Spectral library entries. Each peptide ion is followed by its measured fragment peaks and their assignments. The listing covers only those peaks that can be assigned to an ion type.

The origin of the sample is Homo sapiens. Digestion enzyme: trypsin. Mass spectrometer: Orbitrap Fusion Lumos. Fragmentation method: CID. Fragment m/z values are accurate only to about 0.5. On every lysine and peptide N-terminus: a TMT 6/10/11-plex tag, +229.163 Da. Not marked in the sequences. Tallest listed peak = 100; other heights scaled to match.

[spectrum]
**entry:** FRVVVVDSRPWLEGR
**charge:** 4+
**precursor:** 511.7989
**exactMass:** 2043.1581
peak_mz | I(rel) | annotation
:-: | :-: | :-:
757.3 | 5 | y6
605.2 | 21 | b13+++
522.8 | 56 | b7++
501.0 | 100 | y8++
232.1 | 5 | y2
Confidence: firm